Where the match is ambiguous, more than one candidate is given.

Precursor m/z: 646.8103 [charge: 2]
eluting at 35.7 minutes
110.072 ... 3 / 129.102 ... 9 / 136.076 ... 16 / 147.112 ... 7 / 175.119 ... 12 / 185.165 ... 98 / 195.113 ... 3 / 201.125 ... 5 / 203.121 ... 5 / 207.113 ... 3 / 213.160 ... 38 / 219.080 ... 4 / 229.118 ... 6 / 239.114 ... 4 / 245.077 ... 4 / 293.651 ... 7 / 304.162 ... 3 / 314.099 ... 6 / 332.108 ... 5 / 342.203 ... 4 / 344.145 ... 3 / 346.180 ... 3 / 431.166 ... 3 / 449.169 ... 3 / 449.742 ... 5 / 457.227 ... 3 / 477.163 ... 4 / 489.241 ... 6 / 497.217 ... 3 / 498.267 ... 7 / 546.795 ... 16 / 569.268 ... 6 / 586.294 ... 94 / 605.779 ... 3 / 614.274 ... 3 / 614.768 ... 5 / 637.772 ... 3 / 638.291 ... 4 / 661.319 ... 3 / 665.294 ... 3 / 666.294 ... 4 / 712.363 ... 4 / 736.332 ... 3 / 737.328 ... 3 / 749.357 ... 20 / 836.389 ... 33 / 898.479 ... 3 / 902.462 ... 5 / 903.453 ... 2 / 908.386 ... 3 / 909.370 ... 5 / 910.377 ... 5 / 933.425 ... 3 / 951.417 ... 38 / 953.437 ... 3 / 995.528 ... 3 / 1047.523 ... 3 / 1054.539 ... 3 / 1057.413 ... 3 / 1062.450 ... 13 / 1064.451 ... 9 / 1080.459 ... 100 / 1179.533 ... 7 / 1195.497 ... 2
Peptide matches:
1. LVEDSYPGQER | 99%
Monoisotopic mass: 1291.6044 Da
Matched intensity: 76%
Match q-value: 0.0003
Order not shown by the fragments: G8-Q9
Peak identities:
110.072 ... 3 unassigned / 129.102 ... 9 unassigned / 136.076 ... 16 immonium Y / 147.112 ... 7 unassigned / 175.119 ... 12 y1 / 185.165 ... 98 a2 / 195.113 ... 3 unassigned / 201.125 ... 5 int VE-CO / 203.121 ... 5 unassigned / 207.113 ... 3 unassigned / 213.160 ... 38 b2 / 219.080 ... 4 unassigned / 229.118 ... 6 int VE / 239.114 ... 4 unassigned / 245.077 ... 4 int ED / 293.651 ... 7 y5 2+ / 304.162 ... 3 y2 / 314.099 ... 6 int EDS-H2O / 332.108 ... 5 int EDS / 342.203 ... 4 b3 / 344.145 ... 3 int VED / 346.180 ... 3 unassigned / 431.166 ... 3 unassigned / 449.169 ... 3 unassigned / 449.742 ... 5 unassigned / 457.227 ... 3 b4 / 477.163 ... 4 unassigned / 489.241 ... 6 y4 / 497.217 ... 3 unassigned / 498.267 ... 7 unassigned / 546.795 ... 16 unassigned / 569.268 ... 6 y5-NH3 / 586.294 ... 94 y5 / 605.779 ... 3 unassigned / 614.274 ... 3 unassigned / 614.768 ... 5 unassigned / 637.772 ... 3 unassigned / 638.291 ... 4 precursor-NH3 2+ / 661.319 ... 3 unassigned / 665.294 ... 3 unassigned / 666.294 ... 4 unassigned / 712.363 ... 4 unassigned / 736.332 ... 3 unassigned / 737.328 ... 3 unassigned / 749.357 ... 20 y6 / 836.389 ... 33 y7 / 898.479 ... 3 unassigned / 902.462 ... 5 unassigned / 903.453 ... 2 unassigned / 908.386 ... 3 unassigned / 909.370 ... 5 unassigned / 910.377 ... 5 unassigned / 933.425 ... 3 unassigned / 951.417 ... 38 y8 / 953.437 ... 3 unassigned / 995.528 ... 3 unassigned / 1047.523 ... 3 unassigned / 1054.539 ... 3 unassigned / 1057.413 ... 3 unassigned / 1062.450 ... 13 y9-H2O / 1064.451 ... 9 unassigned / 1080.459 ... 100 y9 / 1179.533 ... 7 y10 / 1195.497 ... 2 unassigned

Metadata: Species: Rattus norvegicus. Digestion enzyme: trypsin. Acquisition: HCD on Orbitrap Exploris 480.